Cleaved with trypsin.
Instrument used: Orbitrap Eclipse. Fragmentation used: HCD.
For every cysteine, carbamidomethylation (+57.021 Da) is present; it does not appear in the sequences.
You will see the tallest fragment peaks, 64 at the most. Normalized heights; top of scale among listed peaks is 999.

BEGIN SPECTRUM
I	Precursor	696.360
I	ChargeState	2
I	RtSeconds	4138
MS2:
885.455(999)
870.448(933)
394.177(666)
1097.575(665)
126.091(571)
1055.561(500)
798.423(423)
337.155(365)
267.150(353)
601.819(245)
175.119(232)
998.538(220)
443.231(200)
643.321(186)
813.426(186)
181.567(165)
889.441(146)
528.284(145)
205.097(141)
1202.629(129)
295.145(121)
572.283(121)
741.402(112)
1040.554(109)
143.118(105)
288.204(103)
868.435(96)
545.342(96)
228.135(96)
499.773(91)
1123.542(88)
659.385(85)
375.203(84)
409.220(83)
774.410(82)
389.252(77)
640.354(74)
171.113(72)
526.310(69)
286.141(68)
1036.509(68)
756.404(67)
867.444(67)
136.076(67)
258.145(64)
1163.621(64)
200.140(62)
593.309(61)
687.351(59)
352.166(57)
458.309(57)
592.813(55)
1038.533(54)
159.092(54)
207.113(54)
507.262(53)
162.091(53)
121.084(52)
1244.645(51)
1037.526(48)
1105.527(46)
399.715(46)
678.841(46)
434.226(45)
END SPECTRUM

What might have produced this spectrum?
(ac)-FFGKGGLAYSFR (prob. 99%)

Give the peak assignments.
immonium Y 136.076
GL-CO internal 143.118
a1 162.091
GL internal 171.113
y1 175.119
FG internal 205.097
GGL internal 228.135
b2 337.155
b7 2+ 375.203
b3 394.177
y3 409.220
y9 2+ 499.773
y10 2+ 528.284
y4 572.283
y11-H2O 2+ 592.813
y11-NH3 2+ 593.309
y11 2+ 601.819
y5 643.321
parent-H2O 2+ 687.351
y6 756.404
y7 813.426
y8 870.448
y9 998.538
y10-NH3 1038.533
y10 1055.561
y11 1202.629

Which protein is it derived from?
Sphingolipid long chain base-responsive protein PIL1 (PIL1, P53252), residues 32 to 43.

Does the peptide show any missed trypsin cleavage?
1, namely after K4.

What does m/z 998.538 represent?
m/z 998.538 corresponds to y9, i.e. the last 9 residues (KGGLAYSFR), charge 1+.

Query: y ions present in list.
y1, y3, y4, y5, y6, y7, y8, y9, y10 and y11.